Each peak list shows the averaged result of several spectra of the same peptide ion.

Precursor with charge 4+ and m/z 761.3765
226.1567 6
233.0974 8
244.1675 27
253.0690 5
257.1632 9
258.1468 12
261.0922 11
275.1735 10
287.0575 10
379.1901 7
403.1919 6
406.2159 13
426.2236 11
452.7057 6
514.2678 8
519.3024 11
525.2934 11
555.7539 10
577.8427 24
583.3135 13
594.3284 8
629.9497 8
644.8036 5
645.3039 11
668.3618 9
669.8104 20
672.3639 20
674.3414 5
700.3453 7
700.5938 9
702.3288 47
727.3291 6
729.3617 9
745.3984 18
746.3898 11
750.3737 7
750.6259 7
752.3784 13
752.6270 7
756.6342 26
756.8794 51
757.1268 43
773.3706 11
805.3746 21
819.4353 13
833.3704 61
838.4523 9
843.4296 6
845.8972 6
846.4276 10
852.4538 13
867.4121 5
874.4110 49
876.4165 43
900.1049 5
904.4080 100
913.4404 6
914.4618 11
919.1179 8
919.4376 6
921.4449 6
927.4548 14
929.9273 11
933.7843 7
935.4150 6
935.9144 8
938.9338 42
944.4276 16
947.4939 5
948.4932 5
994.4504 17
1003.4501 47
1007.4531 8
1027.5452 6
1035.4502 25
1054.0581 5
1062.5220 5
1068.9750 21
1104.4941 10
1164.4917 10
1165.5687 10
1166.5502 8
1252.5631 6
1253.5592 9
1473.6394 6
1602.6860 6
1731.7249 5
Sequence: IRDEMGMAM(ox)EEGC(palm)GIYRTPELMQK (secure, 99%)
Modifications: oxidation on M9 and palmitoylation on C13
Calculated monoisotopic mass: 3041.4768 Da
Intensity explained: 45%
Ion assignments:
y2-H2O	257.16
y2-NH3	258.15
y2	275.17
y3	406.22
b8(2+)	452.71
b4	514.27
y4	519.30
y9(2+)	583.31
b5	645.30
y11(2+)	668.36
a6	674.34
b6	702.33
y6	745.40
y6 13C	746.39
precursor-H2O(4+)	756.88
precursor-NH3(4+)	757.13
a7	805.37
b7	833.37
b13-NH3(2+)	845.90
y7	846.43
b14-NH3(2+)	874.41
a8	876.42
b8	904.41

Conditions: Organism of origin: Escherichia coli. Which fragmentation method? HCD.